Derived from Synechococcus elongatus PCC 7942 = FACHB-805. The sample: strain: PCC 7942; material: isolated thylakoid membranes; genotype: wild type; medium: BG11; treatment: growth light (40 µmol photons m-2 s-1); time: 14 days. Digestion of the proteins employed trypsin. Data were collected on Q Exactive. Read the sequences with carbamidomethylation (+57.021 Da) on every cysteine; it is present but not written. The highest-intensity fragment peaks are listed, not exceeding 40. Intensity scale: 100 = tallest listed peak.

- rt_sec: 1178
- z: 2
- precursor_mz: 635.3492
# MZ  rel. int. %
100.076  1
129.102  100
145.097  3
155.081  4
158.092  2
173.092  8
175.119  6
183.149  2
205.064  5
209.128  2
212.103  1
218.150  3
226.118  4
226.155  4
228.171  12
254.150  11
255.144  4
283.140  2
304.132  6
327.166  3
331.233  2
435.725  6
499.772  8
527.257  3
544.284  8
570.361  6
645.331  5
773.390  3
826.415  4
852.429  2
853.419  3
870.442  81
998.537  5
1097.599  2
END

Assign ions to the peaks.
175.119 -> y1 +R; 544.284 -> y5; 645.331 -> y6 +T; 773.390 -> y7 +Q; 870.442 -> y8 +P; 435.725 -> y8^2; 998.537 -> y9 +K; 499.772 -> y9^2; 1097.599 -> y10 +V; 173.092 -> b2 +AT; 158.092 -> y1-NH3; 527.257 -> y5-NH3; 852.429 -> y8-H2O; 853.419 -> y8-NH3; 155.081 -> b2-H2O; 254.150 -> b3-H2O; 145.097 -> a2; 212.103 -> internal PN; 226.118 -> internal PQ; 226.155 -> internal KP; 228.171 -> internal VK; 283.140 -> internal PNA; 327.166 -> internal PQT

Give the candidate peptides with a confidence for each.
ATVKPQTPNASR (prob. 0.99)

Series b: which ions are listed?
b2.

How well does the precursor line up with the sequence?
The calculated m/z comes out at 635.3491, for an error of +0.1 ppm.